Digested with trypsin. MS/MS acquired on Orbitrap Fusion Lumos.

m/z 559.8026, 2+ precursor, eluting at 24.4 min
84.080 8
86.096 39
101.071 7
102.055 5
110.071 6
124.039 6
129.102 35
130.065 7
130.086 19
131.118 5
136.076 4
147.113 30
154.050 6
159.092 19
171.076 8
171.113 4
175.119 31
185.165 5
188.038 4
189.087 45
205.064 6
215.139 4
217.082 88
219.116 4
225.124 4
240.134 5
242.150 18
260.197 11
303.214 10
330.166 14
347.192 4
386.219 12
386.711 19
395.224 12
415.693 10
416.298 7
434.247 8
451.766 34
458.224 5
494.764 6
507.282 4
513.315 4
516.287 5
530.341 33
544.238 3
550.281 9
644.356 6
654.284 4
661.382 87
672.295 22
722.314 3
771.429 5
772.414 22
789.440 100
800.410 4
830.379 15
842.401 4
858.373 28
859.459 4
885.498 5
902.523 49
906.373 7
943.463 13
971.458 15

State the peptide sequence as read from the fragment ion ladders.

Precursor at m/z 559.8026 and 2+, hence neutral mass 1117.591 Da.

Series: y; read from: C-terminus; start: water plus a proton (19.018):
y1 175.119: +156.101 = R
y2 303.214: +128.095 = K
y3 416.298: +113.084 = L/I
y4 530.341: +114.043 = N
y5 661.382: +131.041 = M
y6 789.440: +128.058 = Q
y7 902.523: +113.083 = L/I
The last y ion falls 216.07 short of MH+, which corresponds to a gap (could be D + T, or E + S, in either order)

b fragments, read from the N-terminus, starting with one proton (1.007):
b2 217.082: +216.075 = a gap (could be D + T, or E + S, in either order)
b3 330.166: +113.084 = L/I
b4 458.224: +128.058 = Q

Putting the steps together: <216.075>LQMNLKR. This is not a full sequence. Read L as L or I.

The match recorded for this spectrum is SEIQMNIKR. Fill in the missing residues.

216.075 Da is SE, whose residues add up to 216.075.
Calculated mass 1117.591 Da; observed 1117.591 Da.

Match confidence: confident
Marked peaks:
789.440  y6
217.082  b2
661.382  y5
902.523  y7
189.087  a2
86.096  imm(L/I)
451.766  y7²⁺
530.341  y4
175.119  y1
772.414  y6-NH3
386.711  y6-NH3²⁺
242.150  internal IQ
330.166  b3
395.224  y6²⁺
303.214  y2
84.080  imm(K-NH3)
416.298  y3
101.071  imm(Q)
644.356  y5-NH3
458.224  b4
885.498  y7-NH3
516.287  y8²⁺
102.055  imm(E)
507.282  y8-H2O²⁺
513.315  y4-NH3